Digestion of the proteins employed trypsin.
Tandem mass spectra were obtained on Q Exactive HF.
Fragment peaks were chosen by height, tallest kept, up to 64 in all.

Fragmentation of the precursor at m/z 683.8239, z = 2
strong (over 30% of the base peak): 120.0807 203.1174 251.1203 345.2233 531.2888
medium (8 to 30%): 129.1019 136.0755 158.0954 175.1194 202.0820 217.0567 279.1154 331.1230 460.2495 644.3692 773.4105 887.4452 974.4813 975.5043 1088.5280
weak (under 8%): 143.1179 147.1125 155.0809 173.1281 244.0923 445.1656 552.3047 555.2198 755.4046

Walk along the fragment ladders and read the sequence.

Taking the precursor at m/z 683.8239 with its charge of 2+, we get a neutral mass of 1365.633 Da.

We read the y series from the C-terminus, starting from water plus a proton (19.018):
y1 175.1194: +156.1016 = R
y3 345.2233: +170.1039 = perhaps A + V, or G + L/I (order unknown)
y4 460.2495: +115.0262 = D
y5 531.2888: +71.0393 = A
y6 644.3692: +113.0804 = L/I
y7 773.4105: +129.0413 = E
y8 887.4452: +114.0347 = N
y9 974.4813: +87.0361 = S
y10 1088.5280: +114.0467 = N
From the last y ion up to MH+: 278.11 = perhaps F + M (order unknown)

What the steps support is <278.11>NSNELAD<170.1039>R; they leave the rest open. L stands for leucine or isoleucine, which have the same mass.

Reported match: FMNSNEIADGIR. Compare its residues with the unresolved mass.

278.11: FM, 278.109 by calculation
170.1039: GI, 170.106 by calculation
Whole peptide: calculated 1365.635 Da, measured 1365.633.

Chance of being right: 99%
Peak labels: imm. F (120.0807) | y1 (175.1194) | int NS (202.0820) | int NE (244.0923) | a2 (251.1203) | b2 (279.1154) | int SNE (331.1230) | y3 (345.2233) | int NSNE (445.1656) | y4 (460.2495) | y5 (531.2888) | y6 (644.3692) | y7-H2O (755.4046) | y7 (773.4105) | y8 (887.4452) | y9 (974.4813) | y10 (1088.5280)